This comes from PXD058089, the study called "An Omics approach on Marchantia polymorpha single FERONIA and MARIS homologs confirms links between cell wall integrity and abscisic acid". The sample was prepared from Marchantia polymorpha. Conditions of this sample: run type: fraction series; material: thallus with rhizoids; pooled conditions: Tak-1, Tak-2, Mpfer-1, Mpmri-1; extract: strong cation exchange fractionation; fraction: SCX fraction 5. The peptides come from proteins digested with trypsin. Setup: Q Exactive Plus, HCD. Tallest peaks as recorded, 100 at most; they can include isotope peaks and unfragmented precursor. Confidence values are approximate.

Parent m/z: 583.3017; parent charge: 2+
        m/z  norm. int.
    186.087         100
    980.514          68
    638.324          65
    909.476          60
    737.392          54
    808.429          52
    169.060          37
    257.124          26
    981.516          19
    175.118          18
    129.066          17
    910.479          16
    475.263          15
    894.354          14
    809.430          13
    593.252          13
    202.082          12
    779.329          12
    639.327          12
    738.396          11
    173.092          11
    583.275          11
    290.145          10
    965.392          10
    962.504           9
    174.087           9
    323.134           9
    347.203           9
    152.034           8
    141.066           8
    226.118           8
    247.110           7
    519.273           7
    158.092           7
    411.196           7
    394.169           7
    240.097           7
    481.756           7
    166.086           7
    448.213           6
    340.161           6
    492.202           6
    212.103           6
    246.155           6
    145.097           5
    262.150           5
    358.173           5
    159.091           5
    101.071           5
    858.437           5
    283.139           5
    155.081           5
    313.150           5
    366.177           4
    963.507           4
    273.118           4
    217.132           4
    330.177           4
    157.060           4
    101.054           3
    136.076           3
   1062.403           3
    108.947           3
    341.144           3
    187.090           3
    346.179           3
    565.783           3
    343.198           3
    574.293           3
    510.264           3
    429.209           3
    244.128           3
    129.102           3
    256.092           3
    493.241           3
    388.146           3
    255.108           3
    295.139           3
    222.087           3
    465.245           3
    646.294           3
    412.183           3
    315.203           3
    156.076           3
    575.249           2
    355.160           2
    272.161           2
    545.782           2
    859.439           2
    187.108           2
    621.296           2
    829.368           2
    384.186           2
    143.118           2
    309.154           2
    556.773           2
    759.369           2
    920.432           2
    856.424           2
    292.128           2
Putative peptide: GQATAVYQTAR
P(correct): 99%
Other possibilities: none
PTMs: none
Molecular formula: C49H80N16O17
Share of listed intensity explained: 71%
Neutral mass: 1164.589 Da
Assignments: 175.12 [y1], 246.16 [y2], 347.20 [y3], 475.26 [y4], 638.32 [y5], 737.39 [y6], 808.43 [y7], 909.48 [y8], 980.51 [y9], 186.09 [b2], 257.12 [b3], 358.17 [b4], 429.21 [b5], 330.18 [y3-NH3], 621.30 [y5-NH3], 962.50 [y9-H2O], 481.76 [y9-H2O++], 545.78 [y10-H2O++], 169.06 [b2-NH3], 240.10 [b3-NH3], 340.16 [b4-H2O], 341.14 [b4-NH3], 411.20 [b5-H2O], 412.18 [b5-NH3], 510.26 [b6-H2O], 158.09 [a2], 574.29 [p-H2O++], 145.10 [int AT-CO], 155.08 [int AT-H2O], 173.09 [int AT], 226.12 [int ATA-H2O], 244.13 [int ATA], 272.16 [int TAV], 292.13 [int YQ], 343.20 [int ATAV], 101.07 [Q immonium], 136.08 [Y immonium], 187.09 [b2 isotope], 639.33 [y5 isotope], 738.40 [y6 isotope], 809.43 [y7 isotope], 910.48 [y8 isotope], 963.51 [y9-H2O isotope], 981.52 [y9 isotope]
Looks chimeric with: NSADWTSDDR (2+, m/z 583.74): 202.08 [b2], 273.12 [b3], 290.15 [y2], 388.15 [b4], 492.20 [y4], 593.25 [y5], 779.33 [y6], 894.35 [y7], 965.39 [y8]